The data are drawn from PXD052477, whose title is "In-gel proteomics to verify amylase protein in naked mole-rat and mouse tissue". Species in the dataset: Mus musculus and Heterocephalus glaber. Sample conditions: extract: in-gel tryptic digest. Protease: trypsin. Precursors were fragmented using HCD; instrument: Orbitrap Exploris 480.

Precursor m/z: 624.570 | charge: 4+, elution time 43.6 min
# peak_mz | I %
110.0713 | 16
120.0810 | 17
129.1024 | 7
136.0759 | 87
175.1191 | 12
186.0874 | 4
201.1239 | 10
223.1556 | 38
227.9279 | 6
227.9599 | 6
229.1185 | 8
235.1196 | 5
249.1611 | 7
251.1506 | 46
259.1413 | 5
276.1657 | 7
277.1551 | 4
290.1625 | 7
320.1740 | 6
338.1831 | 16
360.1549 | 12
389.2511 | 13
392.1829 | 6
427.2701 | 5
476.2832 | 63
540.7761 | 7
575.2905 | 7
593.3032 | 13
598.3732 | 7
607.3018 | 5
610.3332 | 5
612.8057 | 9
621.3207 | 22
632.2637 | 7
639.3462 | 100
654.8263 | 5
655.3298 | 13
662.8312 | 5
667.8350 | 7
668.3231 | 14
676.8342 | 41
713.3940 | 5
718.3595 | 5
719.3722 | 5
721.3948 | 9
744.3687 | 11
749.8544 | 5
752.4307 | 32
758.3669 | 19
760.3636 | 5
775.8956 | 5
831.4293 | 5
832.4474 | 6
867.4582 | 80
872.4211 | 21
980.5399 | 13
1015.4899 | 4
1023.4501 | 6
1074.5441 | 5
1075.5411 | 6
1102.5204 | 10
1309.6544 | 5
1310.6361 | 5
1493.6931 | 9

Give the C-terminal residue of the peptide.
R = arginine.

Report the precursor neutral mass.
With 1.00728 as the proton mass, (m/z − 1.00728) × 4 = 2494.251 Da.

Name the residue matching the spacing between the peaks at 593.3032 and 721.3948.
The two peaks differ by 128.0916; this matches lysine (K), residue mass 128.0950.

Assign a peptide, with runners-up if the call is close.
* HISPSAKPFDSGQYLDIYSITR - near certain

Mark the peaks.
110.0713 [imm(H)], 120.0810 [imm(F)], 136.0759 [imm(Y)], 175.1191 [y1], 186.0874 [int(GQ)], 201.1239 [int(IS)], 223.1556 [a2], 229.1185 [int(LD)], 249.1611 [int(YL-CO)], 251.1506 [b2], 259.1413 [y2-NH3], 276.1657 [y2], 277.1551 [int(YL)], 320.1740 [y5²⁺], 338.1831 [b3], 360.1549 [int(PFD)], 389.2511 [y3], 392.1829 [int(YLD)], 476.2832 [y4], 540.7761 [b10²⁺], 575.2905 [b6-H2O], 593.3032 [b6], 612.8057 [b12²⁺], 632.2637 [int(PFDSGQ)], 639.3462 [y5], 667.8350 [b13-H2O²⁺], 668.3231 [b13-NH3²⁺], 676.8342 [b13²⁺], 721.3948 [b7], 749.8544 [b14-NH3²⁺], 752.4307 [y6], 758.3669 [b14²⁺], 867.4582 [y7], 872.4211 [b16²⁺], 980.5399 [y8]

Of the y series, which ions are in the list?
y1, y2, y3, y4, y5, y6, y7 and y8.